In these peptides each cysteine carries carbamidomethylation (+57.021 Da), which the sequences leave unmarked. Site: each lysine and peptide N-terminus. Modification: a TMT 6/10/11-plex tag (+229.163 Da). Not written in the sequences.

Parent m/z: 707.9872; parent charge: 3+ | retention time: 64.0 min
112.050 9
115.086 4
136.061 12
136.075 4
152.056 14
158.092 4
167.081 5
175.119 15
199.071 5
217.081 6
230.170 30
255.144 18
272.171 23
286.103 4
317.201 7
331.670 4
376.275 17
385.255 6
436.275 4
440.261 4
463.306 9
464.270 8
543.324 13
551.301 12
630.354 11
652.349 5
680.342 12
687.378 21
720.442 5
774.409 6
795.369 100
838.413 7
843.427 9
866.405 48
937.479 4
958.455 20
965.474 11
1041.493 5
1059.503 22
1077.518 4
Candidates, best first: {"SFSEDAVTDS[+79.9663]SGSGTLPR": "high, 95%"}
PTMs: phosphorylation on S10 | Chemical formula: C82[13C]4H138N22[15N]O37P | Cleavages seen: 14 of 17 | From protein: Inverted formin-2 (INF2, Q27J81) | Position in protein: 1192-1209 | Species: Homo sapiens | Neutral mass: 2120.940 Da | Order not fixed by the main ion series: T8-S10, G14-T15
Identified fragments: 158.092 -> y1-NH3; 175.119 -> y1; 199.071 -> SE-H2O internal; 217.081 -> SE internal; 230.170 -> tag ion; 255.144 -> y2-NH3; 272.171 -> y2; 317.201 -> b1; 385.255 -> y3; 436.275 -> a2; 464.270 -> b2; 543.324 -> y5; 551.301 -> b3; 630.354 -> y6; 652.349 -> a4; 680.342 -> b4; 687.378 -> y7; 774.409 -> y8; 795.369 -> b5; 838.413 -> a6; 843.427 -> y9-H3PO4; 866.405 -> b6; 937.479 -> a7; 958.455 -> y10-H3PO4; 965.474 -> b7; 1059.503 -> y11-H3PO4

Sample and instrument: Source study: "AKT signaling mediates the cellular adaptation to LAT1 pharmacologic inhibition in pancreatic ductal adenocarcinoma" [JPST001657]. In terms of species, the sample is from Homo sapiens. The protein sample was treated with trypsin for digestion. Spectra from Q Exactive.